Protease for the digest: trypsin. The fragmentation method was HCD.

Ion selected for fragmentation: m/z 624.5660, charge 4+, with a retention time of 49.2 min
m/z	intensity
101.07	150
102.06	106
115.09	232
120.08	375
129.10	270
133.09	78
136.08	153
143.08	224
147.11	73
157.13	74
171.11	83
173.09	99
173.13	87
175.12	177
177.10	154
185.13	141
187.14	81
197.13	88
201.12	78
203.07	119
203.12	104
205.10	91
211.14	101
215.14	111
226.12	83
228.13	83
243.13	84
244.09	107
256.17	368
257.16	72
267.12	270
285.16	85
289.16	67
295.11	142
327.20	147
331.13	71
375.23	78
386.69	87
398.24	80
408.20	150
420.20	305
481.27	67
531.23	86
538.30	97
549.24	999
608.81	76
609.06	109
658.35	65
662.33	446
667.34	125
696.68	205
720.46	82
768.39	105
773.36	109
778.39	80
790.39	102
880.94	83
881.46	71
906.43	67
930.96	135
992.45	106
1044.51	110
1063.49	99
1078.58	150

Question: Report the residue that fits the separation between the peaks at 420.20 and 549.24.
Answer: A difference of 129.04 is observed; it matches glutamate (E), residue mass 129.04.

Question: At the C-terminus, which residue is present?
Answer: Arginine (R).

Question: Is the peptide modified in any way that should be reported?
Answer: Negative.

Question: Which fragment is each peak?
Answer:
* 175.12 = y1 +R
* 289.16 = y2 +N
* 420.20 = y3 +M
* 549.24 = y4 +E
* 662.33 = y5 +I
* 790.39 = y6 +Q
* 992.45 = y8 +SD
* 1063.49 = y9 +A
* 143.08 = b2 +AA
* 256.17 = b3 +L
* 327.20 = b4 +A
* 398.24 = b5 +A
* 531.23 = y4-H2O
* 773.36 = y6-NH3
* 386.69 = y6-H2O++
* 481.27 = b6-H2O
* 658.35 = b13-H2O++
* 115.09 = a2
* 157.13 = int AL-CO
* 171.11 = int VA
* 173.09 = int AT
* 173.13 = int TV-CO
* 185.13 = int AL
* 187.14 = int TL-CO
* 197.13 = int TL-H2O
* 201.12 = int TV
* 203.07 = int SD
* 215.14 = int TL
* 243.13 = int LE
* 244.09 = int DQ
* 331.13 = int SDQ
* 101.07 = imm. Q
* 102.06 = imm. E
* 136.08 = imm. Y

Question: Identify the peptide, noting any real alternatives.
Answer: AALAATLEEYKATVASDQIEMNR (prob. 0.99)